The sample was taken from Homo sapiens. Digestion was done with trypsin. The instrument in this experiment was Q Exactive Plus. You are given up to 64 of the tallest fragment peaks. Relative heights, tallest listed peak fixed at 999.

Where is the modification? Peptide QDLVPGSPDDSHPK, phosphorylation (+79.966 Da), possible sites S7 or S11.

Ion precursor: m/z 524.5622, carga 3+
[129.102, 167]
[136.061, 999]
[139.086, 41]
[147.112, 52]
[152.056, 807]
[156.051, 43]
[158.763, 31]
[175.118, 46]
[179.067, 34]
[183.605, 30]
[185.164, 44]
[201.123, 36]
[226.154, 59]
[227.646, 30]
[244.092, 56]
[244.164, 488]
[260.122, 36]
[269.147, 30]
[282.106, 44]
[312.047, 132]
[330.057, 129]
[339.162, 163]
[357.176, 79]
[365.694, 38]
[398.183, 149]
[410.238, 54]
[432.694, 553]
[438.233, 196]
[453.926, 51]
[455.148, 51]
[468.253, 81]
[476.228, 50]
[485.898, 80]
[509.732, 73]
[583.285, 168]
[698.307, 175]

Localized to S7: QDLVPGS[+79.9663]PDDSHPK. The observation of y7 2+ at 398.183, y5 at 583.285 and y6 at 698.307 is consistent with S7 and inconsistent with S11.

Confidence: 99%
Fragment annotation:
- y8-H3PO4 2+, 432.694
- y2, 244.164
- b4-H2O, 438.233
- y6, 698.307
- y5, 583.285
- y1-H2O, 129.102
- b3-H2O, 339.162
- y7 2+, 398.183
- y4, 468.253
- b3, 357.176
- y10-H3PO4 2+, 509.732
- y2-H2O, 226.154
- b2, 244.092
- y1, 147.112
- int DDSH, 455.148